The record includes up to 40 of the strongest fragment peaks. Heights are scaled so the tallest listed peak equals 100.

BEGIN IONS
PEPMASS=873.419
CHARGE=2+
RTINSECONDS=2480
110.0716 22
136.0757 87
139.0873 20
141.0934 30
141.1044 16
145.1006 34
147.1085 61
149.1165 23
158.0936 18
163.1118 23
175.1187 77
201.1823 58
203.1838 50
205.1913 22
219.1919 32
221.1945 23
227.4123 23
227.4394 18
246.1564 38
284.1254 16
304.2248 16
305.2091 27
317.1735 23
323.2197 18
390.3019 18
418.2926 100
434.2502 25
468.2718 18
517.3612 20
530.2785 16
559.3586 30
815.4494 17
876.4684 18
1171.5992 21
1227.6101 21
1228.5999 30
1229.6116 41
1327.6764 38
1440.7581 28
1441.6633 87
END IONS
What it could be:
* [iTRAQ8plex]-YEEVEYYYQR - 60%
Precursor neutral mass: 1744.823 Da
Marked peaks: 136.0757 -> immonium Y | 158.0936 -> y1-NH3 | 175.1187 -> y1 | 468.2718 -> b1

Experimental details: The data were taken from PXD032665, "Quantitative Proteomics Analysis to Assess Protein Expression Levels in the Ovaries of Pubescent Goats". This sample is of Capra hircus origin. Protease: trypsin. MS/MS acquired on Q Exactive HF.